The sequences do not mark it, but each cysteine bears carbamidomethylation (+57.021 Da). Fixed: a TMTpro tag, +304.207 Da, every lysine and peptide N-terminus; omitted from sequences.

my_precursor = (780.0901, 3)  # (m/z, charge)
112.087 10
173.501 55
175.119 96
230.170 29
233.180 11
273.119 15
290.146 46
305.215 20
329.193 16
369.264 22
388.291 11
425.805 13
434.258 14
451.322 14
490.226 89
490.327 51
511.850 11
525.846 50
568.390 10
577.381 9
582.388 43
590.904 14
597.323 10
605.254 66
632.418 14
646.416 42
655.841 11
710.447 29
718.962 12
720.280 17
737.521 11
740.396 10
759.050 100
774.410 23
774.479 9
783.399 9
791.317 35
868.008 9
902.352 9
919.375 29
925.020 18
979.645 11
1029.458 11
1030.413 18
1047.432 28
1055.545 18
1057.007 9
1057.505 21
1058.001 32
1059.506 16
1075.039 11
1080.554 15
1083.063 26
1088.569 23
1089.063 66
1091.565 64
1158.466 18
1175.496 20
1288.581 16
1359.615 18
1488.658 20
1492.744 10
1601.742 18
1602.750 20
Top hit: KIQ(deam)ALQQQADDAEDR
Estimated confidence: firm, 99%
PTMs: deamidation on Q3; Monoisotopic mass: 2337.2421 Da; Share of listed intensity explained: 57%; Cleavages seen: 13 of 14; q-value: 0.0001; From protein: Tropomyosin alpha-4 chain (Tpm4, Q6IRU2); Location: 13-27; Organism: Mus musculus; Precursor neutral mass: 2337.248 Da; Stretches of unproven order: A12-E13
Assigned peaks: 112.087 -> imm(R-NH3) | 175.119 -> y1 | 273.119 -> y2-NH3 | 290.146 -> y2 | 305.215 -> tag ion | 369.264 -> b1²⁺ | 425.805 -> b2²⁺ | 490.226 -> y4 | 490.327 -> b3²⁺ | 525.846 -> b4²⁺ | 582.388 -> b5²⁺ | 605.254 -> y5 | 646.416 -> b6²⁺ | 710.447 -> b7²⁺ | 720.280 -> y6 | 737.521 -> b1 | 774.410 -> precursor-NH3³⁺ | 774.479 -> b8²⁺ | 791.317 -> y7 | 902.352 -> y8-NH3 | 919.375 -> y8 | 925.020 -> b11²⁺ | 979.645 -> b3 | 1030.413 -> y9-NH3 | 1047.432 -> y9 | 1158.466 -> y10-NH3 | 1175.496 -> y10 | 1288.581 -> y11 | 1359.615 -> y12 | 1488.658 -> y13 | 1601.742 -> y14 | 1602.750 -> y14+i

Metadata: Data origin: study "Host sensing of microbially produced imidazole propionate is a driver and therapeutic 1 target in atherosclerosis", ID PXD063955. Sample from Mus musculus. Enzyme used for proteolysis: trypsin. Acquisition: HCD on Orbitrap Fusion.